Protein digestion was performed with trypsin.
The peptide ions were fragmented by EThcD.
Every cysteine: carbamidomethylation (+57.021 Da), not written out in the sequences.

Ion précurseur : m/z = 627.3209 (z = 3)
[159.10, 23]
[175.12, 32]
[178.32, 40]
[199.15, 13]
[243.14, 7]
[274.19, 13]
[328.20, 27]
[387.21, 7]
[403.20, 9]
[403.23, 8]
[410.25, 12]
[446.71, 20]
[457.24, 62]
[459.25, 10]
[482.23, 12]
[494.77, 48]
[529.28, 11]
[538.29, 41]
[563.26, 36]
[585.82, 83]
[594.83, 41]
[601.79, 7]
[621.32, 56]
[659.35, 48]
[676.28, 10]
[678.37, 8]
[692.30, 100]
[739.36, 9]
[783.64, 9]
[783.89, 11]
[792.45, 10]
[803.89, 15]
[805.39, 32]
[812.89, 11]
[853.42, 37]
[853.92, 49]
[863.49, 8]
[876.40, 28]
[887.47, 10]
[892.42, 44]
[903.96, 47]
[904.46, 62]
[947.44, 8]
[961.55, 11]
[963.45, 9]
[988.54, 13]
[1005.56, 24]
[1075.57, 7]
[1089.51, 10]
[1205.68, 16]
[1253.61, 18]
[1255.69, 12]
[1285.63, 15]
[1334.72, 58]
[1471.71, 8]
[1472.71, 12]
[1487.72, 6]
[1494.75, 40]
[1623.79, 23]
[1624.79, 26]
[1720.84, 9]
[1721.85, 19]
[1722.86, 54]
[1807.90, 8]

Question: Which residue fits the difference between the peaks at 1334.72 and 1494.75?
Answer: The step is 160.03; cysteine (C) with carbamidomethylation has residue mass 160.03 and matches it.

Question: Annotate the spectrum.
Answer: 175.12 y1, 274.19 y2, 403.23 y3, 563.26 y4, 692.30 y5, 805.39 y6, 403.20 y6 2+, 892.42 y7, 446.71 y7 2+, 963.45 y8, 482.23 y8 2+, 601.79 y11 2+, 1487.72 y13, 1624.79 y14, 812.89 y14 2+, 159.10 z1, 387.21 z3, 676.28 z5, 876.40 z7, 947.44 z8, 1089.51 z10, 1285.63 z12, 1471.71 z13, 903.96 z16 2+, 678.37 b6, 459.25 b9 2+, 988.54 b10, 494.77 b10 2+, 1075.57 b11, 538.29 b11 2+, 594.83 b12 2+, 659.35 b13 2+, 739.36 b14 2+, 803.89 b15 2+, 853.42 b16 2+, 410.25 c4, 792.45 c7, 863.49 c8, 1005.56 c10, 1205.68 c12, 1334.72 c13, 1494.75 c14, 1623.79 c15, 1722.86 c16, 853.92 y15-NH3 2+, 1472.71 z13+H, 1807.90 z16+H, 529.28 b11-H2O 2+, 585.82 b12-H2O 2+, 1721.85 c16-H, 621.32 p-H2O 3+, 904.46 z16 2+ iso1

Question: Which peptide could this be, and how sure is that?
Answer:
#1 GVVHWVPAAASIECEVR, probability 99%

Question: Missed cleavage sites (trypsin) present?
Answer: No.

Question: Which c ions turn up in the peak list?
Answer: c4, c7, c8, c10, c12, c13, c14, c15 and c16.